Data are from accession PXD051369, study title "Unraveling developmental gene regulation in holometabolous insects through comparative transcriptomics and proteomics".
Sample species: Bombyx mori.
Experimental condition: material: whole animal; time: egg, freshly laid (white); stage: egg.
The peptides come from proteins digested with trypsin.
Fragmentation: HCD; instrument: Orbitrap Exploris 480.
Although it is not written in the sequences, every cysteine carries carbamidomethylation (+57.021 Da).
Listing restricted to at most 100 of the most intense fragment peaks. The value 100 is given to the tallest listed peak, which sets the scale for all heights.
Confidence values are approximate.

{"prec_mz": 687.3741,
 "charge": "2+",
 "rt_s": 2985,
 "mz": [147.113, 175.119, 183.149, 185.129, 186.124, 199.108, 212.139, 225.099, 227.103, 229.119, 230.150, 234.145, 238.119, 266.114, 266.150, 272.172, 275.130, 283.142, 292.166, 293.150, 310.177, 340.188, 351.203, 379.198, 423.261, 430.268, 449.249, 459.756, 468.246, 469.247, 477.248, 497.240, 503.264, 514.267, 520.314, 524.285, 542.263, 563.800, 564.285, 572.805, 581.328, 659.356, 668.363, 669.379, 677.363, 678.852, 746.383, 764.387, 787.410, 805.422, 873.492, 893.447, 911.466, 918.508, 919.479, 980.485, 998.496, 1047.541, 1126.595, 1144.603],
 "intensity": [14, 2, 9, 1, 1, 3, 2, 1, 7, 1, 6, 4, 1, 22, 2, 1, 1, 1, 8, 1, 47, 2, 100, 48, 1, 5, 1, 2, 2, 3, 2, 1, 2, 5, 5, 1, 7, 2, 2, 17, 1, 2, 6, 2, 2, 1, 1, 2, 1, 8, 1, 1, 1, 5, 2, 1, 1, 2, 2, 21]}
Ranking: {"TKPEIHSLSFSK": "99%"}
Mods: none | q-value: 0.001 | Peptide ends: one end was not made by the enzyme | Stretches of unproven order: T1-K2, S9-F10
What each peak is: 147.113 is y1, 212.139 is b2-18, 230.150 is b2, 234.145 is y2, 310.177 is b3-17, 340.188 is PEI internal, 459.756 is y8^2, 468.246 is y4, 477.248 is PEIH internal, 563.800 is y10-18^2, 572.805 is y10^2, 581.328 is y5, 668.363 is y6, 677.363 is PEIHSL internal, 787.410 is y7-18, 805.422 is y7, 918.508 is y8, 1047.541 is y9, 1126.595 is y10-18, 1144.603 is y10